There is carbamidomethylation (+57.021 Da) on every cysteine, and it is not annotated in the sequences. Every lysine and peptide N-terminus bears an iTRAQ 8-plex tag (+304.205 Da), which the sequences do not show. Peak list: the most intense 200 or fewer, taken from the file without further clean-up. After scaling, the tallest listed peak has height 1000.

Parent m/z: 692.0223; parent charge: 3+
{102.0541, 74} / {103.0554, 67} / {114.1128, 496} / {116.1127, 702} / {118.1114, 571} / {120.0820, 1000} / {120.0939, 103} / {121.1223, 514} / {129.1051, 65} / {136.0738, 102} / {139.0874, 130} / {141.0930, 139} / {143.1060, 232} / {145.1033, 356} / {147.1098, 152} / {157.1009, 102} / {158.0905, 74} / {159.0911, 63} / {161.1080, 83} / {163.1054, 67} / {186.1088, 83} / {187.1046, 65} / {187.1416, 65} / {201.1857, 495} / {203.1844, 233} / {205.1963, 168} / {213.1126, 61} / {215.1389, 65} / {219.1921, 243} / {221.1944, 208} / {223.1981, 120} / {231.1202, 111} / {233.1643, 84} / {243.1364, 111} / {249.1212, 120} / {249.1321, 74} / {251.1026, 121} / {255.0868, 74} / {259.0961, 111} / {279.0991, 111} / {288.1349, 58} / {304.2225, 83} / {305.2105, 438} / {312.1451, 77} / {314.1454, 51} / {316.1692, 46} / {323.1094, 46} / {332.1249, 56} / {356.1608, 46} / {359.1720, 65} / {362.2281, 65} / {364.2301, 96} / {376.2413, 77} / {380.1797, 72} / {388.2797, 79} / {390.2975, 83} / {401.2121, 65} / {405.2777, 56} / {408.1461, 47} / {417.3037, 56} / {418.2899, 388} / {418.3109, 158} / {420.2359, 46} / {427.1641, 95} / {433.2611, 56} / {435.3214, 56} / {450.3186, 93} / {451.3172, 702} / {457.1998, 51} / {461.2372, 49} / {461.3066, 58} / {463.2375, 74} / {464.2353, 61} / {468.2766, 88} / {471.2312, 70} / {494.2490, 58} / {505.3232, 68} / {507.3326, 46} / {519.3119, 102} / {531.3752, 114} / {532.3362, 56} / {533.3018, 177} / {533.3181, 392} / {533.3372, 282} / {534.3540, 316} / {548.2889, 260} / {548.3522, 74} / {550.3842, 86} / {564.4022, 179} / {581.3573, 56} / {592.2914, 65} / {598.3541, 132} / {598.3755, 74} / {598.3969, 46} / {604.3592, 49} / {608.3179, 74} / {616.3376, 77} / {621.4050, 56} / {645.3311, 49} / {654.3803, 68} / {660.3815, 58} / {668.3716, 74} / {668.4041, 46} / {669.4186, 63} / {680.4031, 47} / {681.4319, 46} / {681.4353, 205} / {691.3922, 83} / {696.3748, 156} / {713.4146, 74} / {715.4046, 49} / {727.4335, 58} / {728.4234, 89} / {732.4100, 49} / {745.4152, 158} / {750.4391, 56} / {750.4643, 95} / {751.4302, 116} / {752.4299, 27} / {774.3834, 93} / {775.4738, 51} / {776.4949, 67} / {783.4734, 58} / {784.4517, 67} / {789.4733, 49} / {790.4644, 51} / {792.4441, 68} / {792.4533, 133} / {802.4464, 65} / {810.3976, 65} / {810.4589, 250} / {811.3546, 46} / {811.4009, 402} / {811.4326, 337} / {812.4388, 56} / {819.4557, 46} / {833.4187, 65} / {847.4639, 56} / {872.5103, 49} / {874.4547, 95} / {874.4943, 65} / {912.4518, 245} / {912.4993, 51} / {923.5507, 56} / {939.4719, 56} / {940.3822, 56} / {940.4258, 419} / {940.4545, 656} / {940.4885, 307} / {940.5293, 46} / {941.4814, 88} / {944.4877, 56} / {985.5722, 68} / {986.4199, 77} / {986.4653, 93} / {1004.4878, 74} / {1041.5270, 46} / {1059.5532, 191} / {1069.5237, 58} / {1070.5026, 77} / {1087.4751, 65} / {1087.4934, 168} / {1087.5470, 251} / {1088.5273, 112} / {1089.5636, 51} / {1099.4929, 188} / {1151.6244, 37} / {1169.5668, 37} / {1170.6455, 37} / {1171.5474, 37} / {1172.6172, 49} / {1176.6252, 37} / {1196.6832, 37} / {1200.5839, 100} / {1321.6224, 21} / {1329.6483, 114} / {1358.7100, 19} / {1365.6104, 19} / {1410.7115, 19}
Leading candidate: IDYDEFLEFM(ox)K (prob. 0.99)
Mods: oxidation on M10
Elemental formula: C82[13C]14H144N18[15N]2O28S
Calculated monoisotopic mass: 2073.0590 Da
Intensity explained: 33%
Bond coverage: 10 of 10
Species: Felis catus
Neutral mass: 2073.045 Da
Peak annotations:
  102.0541 immonium E
  114.1128 reporter ion
  116.1127 reporter ion
  118.1114 reporter ion
  121.1223 reporter ion
  136.0738 immonium Y
  305.2105 whole tag
  390.2975 a1
  418.2899 b1
  451.3172 y1
  505.3232 a2
  533.3181 b2
  534.3540 y2-CH4SO
  598.3541 y2
  696.3748 b3
  745.4152 y3
  810.4589 y4-CH4SO
  811.4009 b4
  874.4547 y4
  912.4518 a5
  940.4545 b5
  1069.5237 b6-H2O
  1087.4934 b6
  1200.5839 b7
  1329.6483 b8

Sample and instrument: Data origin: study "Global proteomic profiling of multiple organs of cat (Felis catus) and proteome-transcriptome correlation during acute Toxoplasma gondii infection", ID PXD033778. Derived from Felis catus. Sample details: time: 7 days post-infection. Peptides were produced with trypsin as the protease. Instrument: TripleTOF 5600.